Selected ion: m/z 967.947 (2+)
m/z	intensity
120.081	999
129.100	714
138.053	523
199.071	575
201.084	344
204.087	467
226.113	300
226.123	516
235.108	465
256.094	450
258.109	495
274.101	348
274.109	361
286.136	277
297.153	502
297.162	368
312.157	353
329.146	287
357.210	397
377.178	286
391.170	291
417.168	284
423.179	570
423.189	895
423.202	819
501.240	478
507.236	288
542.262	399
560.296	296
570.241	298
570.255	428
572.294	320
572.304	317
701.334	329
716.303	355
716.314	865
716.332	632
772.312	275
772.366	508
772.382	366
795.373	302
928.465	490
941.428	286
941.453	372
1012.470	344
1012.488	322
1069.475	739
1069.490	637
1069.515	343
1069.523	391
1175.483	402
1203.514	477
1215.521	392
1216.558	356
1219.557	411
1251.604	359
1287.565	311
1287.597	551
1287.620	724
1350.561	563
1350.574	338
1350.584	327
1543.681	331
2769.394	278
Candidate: EPVDFQPQAGFAAEGVESG
Estimated confidence: 0.90
PTMs: none; Intensity explained: 26%; Bonds covered: 6 of 18; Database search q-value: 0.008; Order taken from the database: E1-Q6, P7-Q8, A13-G19
What each peak is:
  120.081 Imm-F
  258.109 internal-AEG
  274.101 y3-H2O+
  297.153 internal-PQA
  312.157 internal-PVD
  329.146 internal-AAEG
  423.189 b4-H2O+
  501.240 internal-FQPQ
  570.255 b5-H2O+
  941.428 b8+
  1012.470 b9+
  1069.490 b10+
  1216.558 b11+
  1219.557 y13+
  1287.597 b12+

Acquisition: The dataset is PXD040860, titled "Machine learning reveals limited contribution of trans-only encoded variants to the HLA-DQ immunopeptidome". Sampled organism(s): Homo sapiens. Protease: none. Mass spectrometer: TripleTOF 5600.